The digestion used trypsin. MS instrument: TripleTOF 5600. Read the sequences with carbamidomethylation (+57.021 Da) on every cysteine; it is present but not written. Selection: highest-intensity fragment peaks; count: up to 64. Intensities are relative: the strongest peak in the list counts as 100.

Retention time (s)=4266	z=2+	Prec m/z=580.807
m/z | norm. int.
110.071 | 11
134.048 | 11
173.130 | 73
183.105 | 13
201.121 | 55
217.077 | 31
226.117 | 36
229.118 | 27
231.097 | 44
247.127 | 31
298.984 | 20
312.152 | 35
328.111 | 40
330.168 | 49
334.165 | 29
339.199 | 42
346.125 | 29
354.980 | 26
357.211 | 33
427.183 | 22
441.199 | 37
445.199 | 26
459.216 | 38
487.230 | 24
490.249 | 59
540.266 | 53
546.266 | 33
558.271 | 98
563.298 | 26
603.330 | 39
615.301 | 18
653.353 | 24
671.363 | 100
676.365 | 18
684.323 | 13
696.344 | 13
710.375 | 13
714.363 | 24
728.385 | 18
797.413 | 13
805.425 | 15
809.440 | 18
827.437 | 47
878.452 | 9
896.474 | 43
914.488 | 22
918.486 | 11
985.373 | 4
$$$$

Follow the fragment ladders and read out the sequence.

Precursor record: m/z 580.807 | charge 2+ | neutral mass 1159.599 Da.

Reading the y ions from the C-terminus, with water plus a proton (19.018) as the start:
y2 247.127: +228.109 = a gap that could be D + L/I, or E + V, or M + P
y3 334.165: +87.038 = S
y 490.249: +156.084 = a gap that could be R, or G + V
y 603.330: +113.081 = L/I
The last y ion falls 557.28 short of MH+, which corresponds to residues not identified by this step

The b ladder begins at 1.007 (a proton) and is read from the N-terminus:
b2 229.118: +228.111 = a gap that could be D + L/I, or E + V, or M + P
b3 330.168: +101.050 = T
b4 459.216: +129.048 = E
b5 558.271: +99.055 = V
b6 671.363: +113.092 = L/I
b7 728.385: +57.022 = G
b8 827.437: +99.052 = V
b9 914.488: +87.051 = S
Interval from the last b ion to the full peptide (MH+ less H2O): 228.11 = a gap that could be D + L/I, or E + V, or M + P

So far the sequence reads <gap 228.111>TEVLGVS<gap 228.109>, with masses in place of the unread parts. Leu and Ile weigh the same, so both are written L.

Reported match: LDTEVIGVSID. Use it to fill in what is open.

- LD: calculated 228.111, observed 228.111
- ID: calculated 228.111, observed 228.109
Total: 1159.597 Da calculated, 1159.599 Da from the precursor.

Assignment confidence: confident
Annotation:
201.121	a2
229.118	b2
231.097	int TE
247.127	y2
312.152	b3-18
330.168	b3
334.165	y3
346.125	int DTE
357.211	int IGVS
441.199	b4-18
459.216	b4
490.249	y5
540.266	b5-18
558.271	b5
603.330	y6
653.353	b6-18
671.363	b6
710.375	b7-18
728.385	b7
809.440	b8-18
827.437	b8
896.474	b9-18
914.488	b9